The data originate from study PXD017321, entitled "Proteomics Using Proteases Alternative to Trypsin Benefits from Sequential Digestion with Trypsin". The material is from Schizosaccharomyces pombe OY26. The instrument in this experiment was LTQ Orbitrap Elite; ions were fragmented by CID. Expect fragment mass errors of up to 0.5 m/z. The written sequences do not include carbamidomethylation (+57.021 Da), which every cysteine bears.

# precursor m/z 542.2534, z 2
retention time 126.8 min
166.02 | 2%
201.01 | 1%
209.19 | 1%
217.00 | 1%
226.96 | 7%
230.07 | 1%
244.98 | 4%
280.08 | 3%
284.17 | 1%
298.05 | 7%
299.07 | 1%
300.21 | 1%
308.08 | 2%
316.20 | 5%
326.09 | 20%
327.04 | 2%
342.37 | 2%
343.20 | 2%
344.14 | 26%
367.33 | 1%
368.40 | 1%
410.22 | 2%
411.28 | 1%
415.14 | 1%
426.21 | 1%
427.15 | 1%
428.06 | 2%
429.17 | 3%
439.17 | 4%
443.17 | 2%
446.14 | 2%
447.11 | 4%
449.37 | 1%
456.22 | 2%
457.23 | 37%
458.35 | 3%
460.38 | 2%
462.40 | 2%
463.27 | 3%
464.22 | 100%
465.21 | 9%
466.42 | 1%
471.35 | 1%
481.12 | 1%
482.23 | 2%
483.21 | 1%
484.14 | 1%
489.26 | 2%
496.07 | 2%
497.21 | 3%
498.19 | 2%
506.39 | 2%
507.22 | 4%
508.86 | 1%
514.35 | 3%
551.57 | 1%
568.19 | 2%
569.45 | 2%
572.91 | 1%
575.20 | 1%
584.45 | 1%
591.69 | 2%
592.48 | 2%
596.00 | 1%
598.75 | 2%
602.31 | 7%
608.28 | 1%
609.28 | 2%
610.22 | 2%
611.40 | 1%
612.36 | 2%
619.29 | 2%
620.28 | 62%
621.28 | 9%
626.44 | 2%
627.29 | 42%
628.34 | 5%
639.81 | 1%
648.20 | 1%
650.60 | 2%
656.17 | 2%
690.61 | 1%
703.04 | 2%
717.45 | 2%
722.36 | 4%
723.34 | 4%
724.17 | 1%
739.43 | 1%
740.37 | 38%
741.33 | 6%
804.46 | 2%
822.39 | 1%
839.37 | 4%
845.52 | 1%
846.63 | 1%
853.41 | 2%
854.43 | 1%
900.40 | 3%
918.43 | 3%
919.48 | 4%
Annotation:
y1	166.02
y2	280.08
y4	464.22
y5	627.29
y6	740.37
y7	839.37
b2	244.98
b3	344.14
b4	457.23
b5	620.28
b8	918.43
y4-NH3	447.11
y5-NH3	610.22
y6-H2O	722.36
b3-H2O	326.09
b4-H2O	439.17
b5-H2O	602.31
b8-H2O	900.40
a3	316.20
b4 13C	458.35
y4 13C	465.21
b5 13C	621.28
y5 13C	628.34
y6 13C	741.33
Sequence: (ac)-DSVLYPSNF (high, 85%)
Chemical formula: C50H70N10O17
Precursor mass error: +0.2 ppm
Explained intensity: 74%
Bonds covered: 6 of 8
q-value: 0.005